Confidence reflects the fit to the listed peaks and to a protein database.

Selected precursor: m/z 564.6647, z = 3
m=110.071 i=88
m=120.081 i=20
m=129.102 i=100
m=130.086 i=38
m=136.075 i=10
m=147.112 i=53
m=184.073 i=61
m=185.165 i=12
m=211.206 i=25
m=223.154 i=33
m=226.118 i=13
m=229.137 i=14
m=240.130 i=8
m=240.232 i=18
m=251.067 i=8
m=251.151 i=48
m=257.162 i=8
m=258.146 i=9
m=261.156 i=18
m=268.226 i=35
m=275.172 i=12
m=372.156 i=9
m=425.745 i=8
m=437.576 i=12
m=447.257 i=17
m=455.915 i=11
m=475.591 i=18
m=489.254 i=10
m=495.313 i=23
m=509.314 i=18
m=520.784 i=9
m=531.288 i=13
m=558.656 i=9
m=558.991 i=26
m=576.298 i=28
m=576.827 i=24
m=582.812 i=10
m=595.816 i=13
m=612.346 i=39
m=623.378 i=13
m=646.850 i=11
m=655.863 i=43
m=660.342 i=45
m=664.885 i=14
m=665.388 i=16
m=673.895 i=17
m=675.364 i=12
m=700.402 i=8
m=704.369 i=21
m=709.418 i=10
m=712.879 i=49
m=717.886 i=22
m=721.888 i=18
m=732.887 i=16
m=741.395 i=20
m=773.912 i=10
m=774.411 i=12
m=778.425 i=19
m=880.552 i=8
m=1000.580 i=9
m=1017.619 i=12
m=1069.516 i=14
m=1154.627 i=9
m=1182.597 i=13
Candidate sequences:
* (myr)-GNSALRAHVETAQK [0.85]
Bonds covered: 11 of 13 | Precursor neutral mass: 1690.972 Da | Residues the ladder does not order: L5-A7
Peak identities: [(147.112, "y1"), (275.172, "y2"), (447.257, "y4"), (576.298, "y5"), (675.364, "y6"), (576.827, "y10++"), (612.346, "y11++"), (655.863, "y12++"), (437.576, "y12+++"), (712.879, "y13++"), (475.591, "y13+++"), (268.226, "b1"), (880.552, "b7"), (1017.619, "b8"), (509.314, "b8++"), (673.895, "b11++"), (709.418, "b12++"), (129.102, "y1-H2O"), (130.086, "y1-NH3"), (257.162, "y2-H2O"), (258.146, "y2-NH3"), (646.850, "y12-H2O++"), (704.369, "y13-NH3++"), (1000.580, "b8-NH3"), (664.885, "b11-H2O++"), (665.388, "b11-NH3++"), (700.402, "b12-H2O++"), (240.232, "a1"), (558.656, "prec-H2O+++"), (558.991, "prec-NH3+++"), (110.071, "H immonium")]

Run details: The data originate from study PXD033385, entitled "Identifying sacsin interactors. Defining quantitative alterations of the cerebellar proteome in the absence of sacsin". Organisms in this study: Homo sapiens and Mus musculus. The sample: strain: C57BL/6; material: cerebellum; genotype: wild type; extract: whole tissue lysate (8 M urea); method: Orbitrap Exploris 480. Proteolytic enzyme: trypsin. Ions fragmented via HCD.